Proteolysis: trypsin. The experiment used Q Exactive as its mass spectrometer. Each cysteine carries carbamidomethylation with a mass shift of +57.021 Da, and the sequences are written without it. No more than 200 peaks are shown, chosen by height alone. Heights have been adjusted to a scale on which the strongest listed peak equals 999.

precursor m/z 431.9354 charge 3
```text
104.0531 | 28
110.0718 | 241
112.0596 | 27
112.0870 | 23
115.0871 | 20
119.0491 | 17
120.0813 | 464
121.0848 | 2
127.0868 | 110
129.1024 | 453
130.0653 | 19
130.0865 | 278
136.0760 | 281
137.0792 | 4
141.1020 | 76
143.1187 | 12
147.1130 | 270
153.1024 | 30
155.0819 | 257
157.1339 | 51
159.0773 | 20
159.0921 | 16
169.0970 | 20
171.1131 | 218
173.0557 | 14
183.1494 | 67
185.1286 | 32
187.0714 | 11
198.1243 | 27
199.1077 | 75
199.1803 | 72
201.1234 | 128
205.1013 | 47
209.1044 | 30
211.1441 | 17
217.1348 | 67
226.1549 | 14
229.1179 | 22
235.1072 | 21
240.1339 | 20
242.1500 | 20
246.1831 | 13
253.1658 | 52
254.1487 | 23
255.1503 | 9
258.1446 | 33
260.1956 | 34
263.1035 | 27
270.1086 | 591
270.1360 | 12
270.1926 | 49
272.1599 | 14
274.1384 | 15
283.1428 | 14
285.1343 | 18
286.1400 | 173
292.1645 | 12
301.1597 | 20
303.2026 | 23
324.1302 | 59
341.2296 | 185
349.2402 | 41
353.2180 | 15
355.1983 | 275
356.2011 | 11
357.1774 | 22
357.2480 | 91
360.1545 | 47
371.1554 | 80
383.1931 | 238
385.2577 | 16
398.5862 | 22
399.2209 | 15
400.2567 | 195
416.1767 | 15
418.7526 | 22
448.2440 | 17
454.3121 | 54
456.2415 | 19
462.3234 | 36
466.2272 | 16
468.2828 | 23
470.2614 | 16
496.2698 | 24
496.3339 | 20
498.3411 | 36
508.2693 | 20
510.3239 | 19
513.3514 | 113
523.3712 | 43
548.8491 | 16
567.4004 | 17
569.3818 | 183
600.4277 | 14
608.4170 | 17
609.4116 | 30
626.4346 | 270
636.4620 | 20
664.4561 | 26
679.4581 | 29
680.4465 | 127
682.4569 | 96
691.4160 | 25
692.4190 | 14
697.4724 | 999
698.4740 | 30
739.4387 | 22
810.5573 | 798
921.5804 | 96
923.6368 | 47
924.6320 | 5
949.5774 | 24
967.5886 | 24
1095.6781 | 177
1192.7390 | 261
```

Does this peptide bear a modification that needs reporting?
No, nothing to report.

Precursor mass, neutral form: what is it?
1292.784 Da = 3 × (m/z − 1.00728).

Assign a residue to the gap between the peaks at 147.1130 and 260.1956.
The step is 113.0826; leucine or isoleucine (L/I) has residue mass 113.0841 and matches it.

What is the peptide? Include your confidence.
TPGDIIAIRPLK
Probability correct: 99%

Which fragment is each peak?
{"112.0870": "imm R-NH3", "127.0868": "internal PG-CO", "129.1024": "y1-H2O", "130.0865": "y1-NH3", "147.1130": "y1", "155.0819": "internal PG", "157.1339": "internal IA-CO", "171.1131": "a2", "173.0557": "internal GD", "183.1494": "internal PL-CO", "185.1286": "internal IA", "199.1077": "b2", "201.1234": "internal DI-CO", "211.1441": "internal PL", "229.1179": "internal DI", "260.1956": "y2", "270.1086": "internal PGD", "270.1926": "internal IR", "286.1400": "internal GDI", "341.2296": "internal AIR", "349.2402": "y6²⁺", "357.2480": "y3", "371.1554": "b4", "383.1931": "internal PGDI", "399.2209": "internal GDII", "454.3121": "internal IAIR", "462.3234": "y8²⁺", "466.2272": "b5-H2O", "513.3514": "y4", "609.4116": "y5-NH3", "626.4346": "y5", "680.4465": "y6-NH3", "697.4724": "y6", "698.4740": "y6 iso1", "810.5573": "y7", "923.6368": "y8", "924.6320": "y8 iso1", "1095.6781": "y10", "1192.7390": "y11"}

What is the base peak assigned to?
The peak at m/z 697.4724 is y6: the last 6 residues (AIRPLK), charge 1+.

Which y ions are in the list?
y1, y2, y3, y4, y5, y6, y7, y8, y10 and y11.

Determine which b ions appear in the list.
b2 and b4.